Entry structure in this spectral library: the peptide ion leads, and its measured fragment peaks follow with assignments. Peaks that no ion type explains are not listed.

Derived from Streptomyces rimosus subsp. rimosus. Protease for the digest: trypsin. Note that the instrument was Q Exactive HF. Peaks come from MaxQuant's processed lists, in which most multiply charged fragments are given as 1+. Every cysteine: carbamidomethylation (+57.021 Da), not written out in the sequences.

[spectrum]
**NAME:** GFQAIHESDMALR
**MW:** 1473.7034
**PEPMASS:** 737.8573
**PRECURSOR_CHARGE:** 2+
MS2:
(102.055, 3%) = imm E;
(110.072, 8%) = imm H;
(120.081, 5%) = imm F;
(175.119, 11%) = y(1);
(177.103, 12%) = a(2);
(200.103, 6%) = internal QA;
(205.098, 9%) = b(2);
(251.151, 2%) = internal IH;
(267.109, 3%) = internal HE;
(271.176, 2%) = y(2)-NH3;
(276.135, 3%) = internal FQ;
(333.156, 32%) = b(3);
(376.199, 2%) = a(4);
(387.167, 2%) = b(4)-NH3;
(404.193, 29%) = b(4);
(469.168, 2%) = internal HESD;
(489.280, 2%) = a(5);
(490.282, 19%) = y(4);
(517.272, 2%) = b(5);
(571.786, 4%) = y(10)++;
(605.307, 3%) = y(5);
(626.810, 4%) = y(11)-H2O++;
(654.338, 5%) = b(6);
(728.858, 2%) = parent-H2O++;
(729.346, 2%) = parent-NH3++;
(783.377, 3%) = b(7);
(803.369, 3%) = y(7)-H2O;
(821.382, 32%) = y(7);
(941.419, 2%) = y(8)-NH3;
(958.442, 100%) = y(8);
(985.439, 3%) = b(9);
(1071.526, 27%) = y(9);
(1142.562, 20%) = y(10);
(1187.518, 3%) = b(11);
(1253.598, 14%) = y(11)-NH3;
(1270.618, 3%) = y(11);
(1474.709, 33%) = parent
Confidence: 99%

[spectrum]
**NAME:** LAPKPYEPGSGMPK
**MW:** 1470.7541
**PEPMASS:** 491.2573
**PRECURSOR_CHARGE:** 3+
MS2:
(102.056, 22%) = imm E;
(129.103, 100%) = y(1)-H2O;
(130.087, 19%) = y(1)-NH3;
(136.076, 80%) = imm Y;
(147.113, 28%) = y(1);
(157.134, 63%) = a(2);
(185.129, 30%) = b(2);
(226.155, 37%) = y(2)-H2O;
(244.166, 38%) = y(2);
(576.282, 23%) = y(6);
(673.334, 78%) = y(7);
(1062.495, 40%) = y(10)
Confidence: 99%

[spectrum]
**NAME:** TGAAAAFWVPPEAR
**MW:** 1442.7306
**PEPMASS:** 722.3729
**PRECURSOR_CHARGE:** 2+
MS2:
(120.079, 13%) = imm F;
(159.074, 12%) = b(2);
(159.090, 6%) = imm W;
(175.119, 21%) = y(1);
(200.103, 4%) = internal GAA;
(212.103, 5%) = b(3)-H2O;
(214.119, 7%) = internal AAA;
(230.114, 22%) = b(3);
(246.156, 15%) = y(2);
(271.140, 4%) = internal GAAA;
(283.141, 7%) = b(4)-H2O;
(301.151, 13%) = b(4);
(344.196, 6%) = a(5);
(354.178, 11%) = b(5)-H2O;
(372.188, 17%) = b(5);
(425.215, 17%) = b(6)-H2O;
(443.225, 11%) = b(6);
(472.253, 5%) = y(4);
(552.280, 15%) = y(5)-NH3;
(569.306, 100%) = y(5);
(572.284, 9%) = b(7)-H2O;
(590.297, 5%) = b(7);
(668.374, 34%) = y(6);
(758.365, 4%) = b(8)-H2O;
(854.454, 60%) = y(7);
(875.448, 5%) = b(9);
(1001.523, 59%) = y(8);
(1072.560, 43%) = y(9);
(1143.594, 24%) = y(10);
(1214.638, 6%) = y(11)
Confidence: 99%

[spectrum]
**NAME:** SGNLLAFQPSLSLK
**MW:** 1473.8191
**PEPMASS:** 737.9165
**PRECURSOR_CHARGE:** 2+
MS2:
(120.081, 8%) = imm F;
(129.103, 5%) = y(1)-H2O;
(145.061, 10%) = b(2);
(147.113, 8%) = y(1);
(157.134, 7%) = internal LA-CO;
(185.129, 6%) = internal LA;
(200.139, 6%) = internal NL-CO;
(228.135, 6%) = internal NL;
(231.110, 6%) = a(3);
(259.105, 90%) = b(3);
(260.197, 5%) = y(2);
(276.135, 9%) = internal FQ;
(280.167, 5%) = internal PSL-H2O;
(285.157, 5%) = internal GNL;
(298.177, 7%) = internal PSL;
(344.194, 26%) = a(4);
(347.173, 5%) = internal AFQ;
(347.230, 17%) = y(3);
(355.162, 8%) = b(4)-NH3;
(372.189, 40%) = b(4);
(385.207, 10%) = internal PSLS;
(457.281, 6%) = a(5);
(460.314, 7%) = y(4);
(468.247, 12%) = b(5)-NH3;
(485.274, 9%) = b(5);
(539.286, 7%) = b(6)-NH3;
(556.313, 6%) = b(6);
(644.401, 100%) = y(6);
(754.448, 8%) = y(7)-H2O;
(755.433, 24%) = y(7)-NH3;
(772.461, 10%) = y(7);
(919.527, 47%) = y(8);
(990.565, 92%) = y(9);
(1103.649, 46%) = y(10)
Confidence: 99%

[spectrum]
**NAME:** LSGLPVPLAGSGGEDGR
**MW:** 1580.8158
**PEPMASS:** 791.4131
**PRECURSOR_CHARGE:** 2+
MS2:
(169.134, 14%) = internal PV-CO;
(175.120, 9%) = y(1);
(183.150, 6%) = internal LP-CO;
(197.129, 11%) = internal PV;
(201.124, 6%) = b(2);
(211.145, 7%) = internal LP;
(232.141, 15%) = y(2);
(240.135, 21%) = b(3)-H2O;
(242.150, 2%) = internal LAG;
(258.146, 22%) = b(3);
(282.182, 3%) = internal PLA;
(310.213, 3%) = internal LPV;
(343.236, 18%) = a(4);
(355.199, 3%) = internal SGLP;
(371.232, 3%) = b(4);
(440.290, 3%) = a(5);
(468.284, 3%) = b(5);
(734.305, 9%) = y(8);
(805.344, 16%) = y(9);
(918.428, 3%) = y(10);
(1015.483, 100%) = y(11);
(1114.551, 5%) = y(12);
(1211.605, 70%) = y(13)
Confidence: 99%

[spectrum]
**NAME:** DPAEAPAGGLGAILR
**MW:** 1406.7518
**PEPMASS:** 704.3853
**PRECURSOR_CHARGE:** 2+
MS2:
(102.056, 1%) = imm E;
(141.103, 4%) = internal PA-CO;
(169.098, 8%) = internal PA;
(175.119, 7%) = y(1);
(185.093, 8%) = a(2);
(201.087, 4%) = internal AE;
(213.088, 13%) = b(2);
(256.132, 2%) = a(3);
(266.114, 7%) = b(3)-H2O;
(272.125, 2%) = internal AEA;
(284.125, 23%) = b(3);
(298.140, 7%) = internal PAE;
(369.178, 4%) = internal PAEA;
(385.171, 4%) = a(4);
(395.156, 3%) = b(4)-H2O;
(413.168, 25%) = b(4);
(456.209, 2%) = a(5);
(466.194, 2%) = b(5)-H2O;
(484.205, 19%) = b(5);
(529.348, 3%) = y(5);
(699.453, 3%) = y(7);
(756.474, 9%) = y(8);
(827.512, 7%) = y(9);
(907.545, 2%) = y(10)-NH3;
(924.565, 100%) = y(10);
(995.603, 30%) = y(11);
(1124.646, 11%) = y(12);
(1195.688, 5%) = y(13)
Confidence: 99%